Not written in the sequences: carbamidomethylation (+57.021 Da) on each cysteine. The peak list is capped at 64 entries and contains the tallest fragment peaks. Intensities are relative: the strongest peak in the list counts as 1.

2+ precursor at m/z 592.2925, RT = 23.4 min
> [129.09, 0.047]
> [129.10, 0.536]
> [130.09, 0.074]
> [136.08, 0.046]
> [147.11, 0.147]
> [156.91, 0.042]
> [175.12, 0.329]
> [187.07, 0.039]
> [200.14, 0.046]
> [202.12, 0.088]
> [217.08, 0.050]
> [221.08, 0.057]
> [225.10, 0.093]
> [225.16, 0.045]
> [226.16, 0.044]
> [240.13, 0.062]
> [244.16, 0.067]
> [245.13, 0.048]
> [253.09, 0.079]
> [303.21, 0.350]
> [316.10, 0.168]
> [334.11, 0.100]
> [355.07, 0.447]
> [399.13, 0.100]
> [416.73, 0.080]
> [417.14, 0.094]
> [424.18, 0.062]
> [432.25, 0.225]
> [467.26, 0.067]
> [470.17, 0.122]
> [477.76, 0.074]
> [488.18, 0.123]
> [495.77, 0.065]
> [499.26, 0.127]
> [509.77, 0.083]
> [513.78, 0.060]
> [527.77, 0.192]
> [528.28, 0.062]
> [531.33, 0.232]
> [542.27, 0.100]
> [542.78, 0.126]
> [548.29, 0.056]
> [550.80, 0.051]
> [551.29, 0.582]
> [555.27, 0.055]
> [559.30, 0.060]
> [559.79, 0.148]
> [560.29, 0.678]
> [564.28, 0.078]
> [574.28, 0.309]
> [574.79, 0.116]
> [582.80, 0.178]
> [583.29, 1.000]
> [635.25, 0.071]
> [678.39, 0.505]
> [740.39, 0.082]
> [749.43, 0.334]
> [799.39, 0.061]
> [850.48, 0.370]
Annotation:
mz,ion
175.12,y1
303.21,y2
432.25,y3
531.33,y4
678.39,y5
749.43,y6
850.48,y7
499.26,y8 2+
527.77,y9 2+
187.07,b2
334.11,b3
416.73,y7-H2O 2+
495.77,y9-CH4SO 2+
316.10,b3-H2O
417.14,b4-H2O
488.18,b5-H2O
635.25,b6-H2O
560.29,prec-CH4SO 2+
583.29,prec-H2O 2+
Peptide call: EGM(+15.99)TAFVEKR (confidence 99%)
Modified residues: oxidation on M3 | Chemical formula: C50H82N14O17S | Calculated monoisotopic mass: 1182.5703 Da | Precursor error: +0.1 ppm | Bonds covered: 9 of 9 | From protein: Enoyl-CoA hydratase, mitochondrial (ECHS1, P30084) | Residues: 274-283 | Species: Homo sapiens | Precursor neutral mass: 1182.570 Da | Stretches of unproven order: none

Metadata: The analysed material came from Homo sapiens. The proteins had been digested by trypsin. Setup: Orbitrap Fusion Lumos, HCD.